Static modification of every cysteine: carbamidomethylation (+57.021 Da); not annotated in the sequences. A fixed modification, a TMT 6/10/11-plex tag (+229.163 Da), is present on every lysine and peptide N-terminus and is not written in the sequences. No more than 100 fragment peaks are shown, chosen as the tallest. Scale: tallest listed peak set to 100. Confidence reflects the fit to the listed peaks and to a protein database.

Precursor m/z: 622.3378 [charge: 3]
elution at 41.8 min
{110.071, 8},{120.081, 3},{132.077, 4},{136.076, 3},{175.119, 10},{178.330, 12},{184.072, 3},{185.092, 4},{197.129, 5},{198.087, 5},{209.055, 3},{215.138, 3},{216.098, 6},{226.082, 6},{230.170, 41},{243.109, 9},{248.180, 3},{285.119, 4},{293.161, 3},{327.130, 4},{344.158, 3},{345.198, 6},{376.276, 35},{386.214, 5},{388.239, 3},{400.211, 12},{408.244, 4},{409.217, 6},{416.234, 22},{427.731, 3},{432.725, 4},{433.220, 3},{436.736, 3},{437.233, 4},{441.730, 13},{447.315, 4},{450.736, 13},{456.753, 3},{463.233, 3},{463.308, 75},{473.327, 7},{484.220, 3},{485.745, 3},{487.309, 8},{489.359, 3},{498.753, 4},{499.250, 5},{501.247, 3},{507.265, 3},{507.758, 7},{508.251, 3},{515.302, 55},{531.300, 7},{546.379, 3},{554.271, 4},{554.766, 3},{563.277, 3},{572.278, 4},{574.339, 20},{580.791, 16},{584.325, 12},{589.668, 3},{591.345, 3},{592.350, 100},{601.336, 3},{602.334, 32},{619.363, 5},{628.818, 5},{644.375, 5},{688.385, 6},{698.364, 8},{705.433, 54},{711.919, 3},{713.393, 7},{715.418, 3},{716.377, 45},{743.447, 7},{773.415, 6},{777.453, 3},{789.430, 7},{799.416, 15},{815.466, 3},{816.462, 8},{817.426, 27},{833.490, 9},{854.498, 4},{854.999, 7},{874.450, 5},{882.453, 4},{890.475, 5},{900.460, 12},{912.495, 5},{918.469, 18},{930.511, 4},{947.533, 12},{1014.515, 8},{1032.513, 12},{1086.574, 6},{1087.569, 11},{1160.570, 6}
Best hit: DAVSNTTNQLESK [high, 99%]
Molecular formula: C72[13C]8H135N19[15N]2O29
Calculated monoisotopic mass: 1863.9944 Da
Precursor error: -1.5 ppm
Intensity explained: 67%
Source protein: Kinectin (KTN1, Q86UP2)
Taxon: Homo sapiens
Precursor neutral mass: 1863.992 Da
Assignments:
m/z 198.087: int NT-H2O
m/z 216.098: int NT
m/z 230.170: whole tag
m/z 243.109: int NQ
m/z 344.158: int TNQ
m/z 345.198: b1
m/z 376.276: y1
m/z 388.239: a2
m/z 408.244: y5-H2O++
m/z 416.234: b2
m/z 463.308: y2
m/z 487.309: a3
m/z 515.302: b3
m/z 574.339: y3-H2O
m/z 584.325: b4-H2O
m/z 592.350: y3
m/z 602.334: b4
m/z 688.385: a5
m/z 698.364: b5-H2O
m/z 705.433: y4
m/z 716.377: b5
m/z 789.430: a6
m/z 799.416: b6-H2O
m/z 816.462: y5-NH3
m/z 817.426: b6
m/z 833.490: y5
m/z 890.475: a7
m/z 900.460: b7-H2O
m/z 918.469: b7
m/z 930.511: y6-NH3
m/z 947.533: y6
m/z 1032.513: b8
m/z 1160.570: b9

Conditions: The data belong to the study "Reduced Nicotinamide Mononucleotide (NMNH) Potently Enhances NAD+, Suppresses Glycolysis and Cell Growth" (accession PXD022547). The sample originates from Homo sapiens. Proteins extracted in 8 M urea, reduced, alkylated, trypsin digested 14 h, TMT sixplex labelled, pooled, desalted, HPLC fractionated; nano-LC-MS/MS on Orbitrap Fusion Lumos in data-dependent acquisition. Recorded for this sample: material: cultured cells. Digestion was done with trypsin. The fragmentation method was HCD, and the measurements were made on Orbitrap Fusion Lumos.